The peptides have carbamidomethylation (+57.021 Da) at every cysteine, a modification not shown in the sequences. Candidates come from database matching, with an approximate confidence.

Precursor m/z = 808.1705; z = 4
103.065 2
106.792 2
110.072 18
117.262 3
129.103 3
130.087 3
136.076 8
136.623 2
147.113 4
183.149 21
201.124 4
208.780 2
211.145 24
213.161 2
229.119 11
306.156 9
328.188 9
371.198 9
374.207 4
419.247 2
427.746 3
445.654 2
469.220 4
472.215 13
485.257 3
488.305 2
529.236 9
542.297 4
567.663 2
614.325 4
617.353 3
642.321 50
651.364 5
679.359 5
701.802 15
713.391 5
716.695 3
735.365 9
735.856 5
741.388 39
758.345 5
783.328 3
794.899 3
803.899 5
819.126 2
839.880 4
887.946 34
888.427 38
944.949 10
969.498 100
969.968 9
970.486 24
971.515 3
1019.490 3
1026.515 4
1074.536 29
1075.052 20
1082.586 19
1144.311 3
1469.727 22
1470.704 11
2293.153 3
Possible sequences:
- RAEDGIVLDLPLYPAHPQDFHEVEDLIK	highly likely, 90%
Elemental formula: C147H225N37O45 | Theoretical neutral mass: 3228.6455 Da | Mass error: +2.3 ppm | Matched intensity: 73% | Cleavages seen: 13 of 27 | Taxon: Homo sapiens | Precursor neutral mass: 3228.653 Da | Order taken from the database: R1-D4, P11-Y13, P14-A15, P17-V23, D25-I27
Ion assignments:
110.072	H immonium
129.103	y1-18
130.087	y1-17
136.076	Y immonium
147.113	y1
183.149	internal-LP-28
201.124	internal-LD-28
211.145	internal-LP
213.161	internal-IV
229.119	internal-LD
306.156	internal-PAH
328.188	internal-VLD
371.198	b7^2+
374.207	internal-PLY
427.746	b8^2+
469.220	internal-YPAH
472.215	b4
485.257	b9^2+
488.305	y4
529.236	b5
542.297	internal-PLYPA
614.325	a6
617.353	y5
642.321	b6
679.359	internal-PLYPAH
713.391	a7
716.695	y18^3+
735.365	y12^2+
741.388	b7
794.899	y13-18^2+
803.899	y13^2+
887.946	y15^2+
969.498	b9
1074.536	y18^2+
1082.586	b10
1469.727	y12

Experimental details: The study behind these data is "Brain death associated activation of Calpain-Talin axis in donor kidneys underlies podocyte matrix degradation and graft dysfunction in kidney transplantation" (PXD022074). The sample was sourced from Homo sapiens. Recorded for this sample: run type: fraction series; material: kidney cortex biopsy, pooled; fraction: gel slice 17. Protease used: trypsin. Which instrument? Q Exactive HF.